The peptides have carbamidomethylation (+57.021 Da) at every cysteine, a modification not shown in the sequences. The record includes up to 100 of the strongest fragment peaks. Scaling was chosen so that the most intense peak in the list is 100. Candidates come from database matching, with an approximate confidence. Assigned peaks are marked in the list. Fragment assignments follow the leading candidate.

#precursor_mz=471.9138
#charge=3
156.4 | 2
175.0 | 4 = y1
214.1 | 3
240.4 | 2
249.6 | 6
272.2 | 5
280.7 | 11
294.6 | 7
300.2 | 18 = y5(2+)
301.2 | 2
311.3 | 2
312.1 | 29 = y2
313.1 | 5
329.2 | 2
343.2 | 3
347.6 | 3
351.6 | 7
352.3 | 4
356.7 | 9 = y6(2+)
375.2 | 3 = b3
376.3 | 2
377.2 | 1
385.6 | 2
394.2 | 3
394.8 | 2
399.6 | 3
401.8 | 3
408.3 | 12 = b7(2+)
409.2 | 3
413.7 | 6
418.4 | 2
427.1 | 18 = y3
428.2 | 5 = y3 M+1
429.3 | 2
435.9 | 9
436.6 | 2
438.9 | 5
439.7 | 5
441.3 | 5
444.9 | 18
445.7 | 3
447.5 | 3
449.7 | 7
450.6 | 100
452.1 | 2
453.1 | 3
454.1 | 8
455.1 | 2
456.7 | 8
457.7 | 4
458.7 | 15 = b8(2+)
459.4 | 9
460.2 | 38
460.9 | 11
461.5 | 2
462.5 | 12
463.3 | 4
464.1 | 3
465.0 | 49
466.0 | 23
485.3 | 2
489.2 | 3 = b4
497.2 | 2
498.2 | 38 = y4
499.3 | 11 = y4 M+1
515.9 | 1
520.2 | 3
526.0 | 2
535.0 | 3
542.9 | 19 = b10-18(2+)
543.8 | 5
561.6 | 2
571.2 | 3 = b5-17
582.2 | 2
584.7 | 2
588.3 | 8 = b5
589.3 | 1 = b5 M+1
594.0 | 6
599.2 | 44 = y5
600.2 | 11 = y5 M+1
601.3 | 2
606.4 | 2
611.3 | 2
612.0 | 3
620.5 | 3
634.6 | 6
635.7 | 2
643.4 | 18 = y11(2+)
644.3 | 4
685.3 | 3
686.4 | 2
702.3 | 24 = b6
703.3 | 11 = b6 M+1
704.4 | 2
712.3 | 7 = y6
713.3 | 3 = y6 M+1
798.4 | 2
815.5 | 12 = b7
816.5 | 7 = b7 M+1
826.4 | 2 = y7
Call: KVM(ox)NVNLTADHR
Match probability: 99%
Competing matches: none found
Formula: C58H100N20O19S; Theoretical neutral mass: 1412.7194 Da; Precursor error: +0.1 ppm; Matched intensity: 41%; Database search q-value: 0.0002; Protein match: Dihydrolipoamide acetyltransferase component of pyruvate dehydrogenase complex (CHLRE_03g158900v5, A0A2K3DW88); Taxon: Chlamydomonas reinhardtii; Neutral mass: 1412.720 Da; Stretches of unproven order: V2-M3

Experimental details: The sample originates from Chlamydomonas reinhardtii. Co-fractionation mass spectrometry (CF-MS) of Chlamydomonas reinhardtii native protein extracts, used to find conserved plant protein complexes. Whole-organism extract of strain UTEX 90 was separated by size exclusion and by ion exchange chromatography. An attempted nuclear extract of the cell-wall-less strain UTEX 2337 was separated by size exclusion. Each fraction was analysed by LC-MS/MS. Enzyme used for proteolysis: trypsin. Expect fragment mass errors of up to 0.5 m/z.